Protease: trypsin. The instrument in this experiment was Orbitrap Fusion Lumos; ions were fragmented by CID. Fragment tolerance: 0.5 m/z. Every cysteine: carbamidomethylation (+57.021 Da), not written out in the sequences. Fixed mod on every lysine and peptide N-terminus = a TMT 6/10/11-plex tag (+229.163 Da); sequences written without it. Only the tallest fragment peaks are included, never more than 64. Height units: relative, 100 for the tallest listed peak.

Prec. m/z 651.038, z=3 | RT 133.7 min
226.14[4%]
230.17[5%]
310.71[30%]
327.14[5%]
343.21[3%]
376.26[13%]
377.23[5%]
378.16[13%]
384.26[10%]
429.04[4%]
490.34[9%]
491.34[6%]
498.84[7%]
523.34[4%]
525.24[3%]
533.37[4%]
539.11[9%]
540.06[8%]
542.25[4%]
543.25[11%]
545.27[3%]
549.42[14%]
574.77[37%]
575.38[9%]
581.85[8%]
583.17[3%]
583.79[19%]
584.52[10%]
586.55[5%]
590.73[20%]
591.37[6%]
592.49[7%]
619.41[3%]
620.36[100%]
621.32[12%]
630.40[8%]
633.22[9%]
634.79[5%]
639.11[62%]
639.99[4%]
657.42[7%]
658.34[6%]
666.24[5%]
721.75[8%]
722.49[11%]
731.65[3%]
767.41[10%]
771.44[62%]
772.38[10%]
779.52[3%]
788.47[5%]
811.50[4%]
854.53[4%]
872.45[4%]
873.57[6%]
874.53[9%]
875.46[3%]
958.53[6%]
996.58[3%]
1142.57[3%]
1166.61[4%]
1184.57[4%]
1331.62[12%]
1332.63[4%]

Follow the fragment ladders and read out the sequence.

The precursor has m/z 651.038 and charge 3+, which gives a neutral mass of 1950.092 Da.

y ions: C-terminus first, starting mass water plus a proton (19.018):
y1 376.26: +357.24 = K(+229.16)
y2 523.34: +147.08 = tentatively F, or M(+15.99)
y3 620.36: +97.02 = P
y4 767.41: +147.05 = F
y5 854.53: +87.12 = S
Interval from the last y ion to the full peptide (MH+): 1096.57 = a gap of unknown composition

Reading from the N-terminal end, the b series starts at a proton (1.007):
b? 545.27: +544.26 = possibly E + W, after taking off the terminal +229.16
b? 771.44: +226.17 = possibly E + P, or L/I + L/I
b? 996.58: +225.14 = possibly P + Q
b? 1184.57: +187.99 = possibly G + M, or S + T
b? 1331.62: +147.05 = F
From: last b ion; to: whole peptide (MH+ - H2O); difference: 601.47 = a gap of unknown composition

The complement of y 854.53 lies 101.00 from b 996.58: T

The steps fix [544.26][226.17][225.14]TSFP[147.08]K, where a mass stands for residues that they leave open.

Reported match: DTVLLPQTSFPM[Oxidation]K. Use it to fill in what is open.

Gap 544.26 -> [TMT6plex]-DTV (544.306)
Gap 226.17 -> LL (226.168)
Gap 225.14 -> PQ (225.111)
Gap 147.08 -> M[Oxidation] (147.035)
The whole peptide comes to 1950.090 Da, against 1950.092 measured.

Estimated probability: 0.99
Matched peaks: 620.36 -> y3, 771.44 -> b5, 310.71 -> y3^2+, 590.73 -> y8^2+, 583.79 -> b9-H2O^2+, 549.42 -> b8^2+, 376.26 -> y1, 621.32 -> y3 iso1, 1331.62 -> b10, 767.41 -> y4, 772.38 -> b5 iso1, 384.26 -> y4^2+, 630.40 -> a4, 498.84 -> b7^2+, 657.42 -> b10-H2O^2+, 377.23 -> y1 iso1, 788.47 -> b12^2+, 542.25 -> y7^2+, 1184.57 -> b9, 1332.63 -> b10 iso1, 854.53 -> y5, 523.34 -> y2, 1166.61 -> b9-H2O, 996.58 -> b7, 545.27 -> b3, 779.52 -> b12-H2O^2+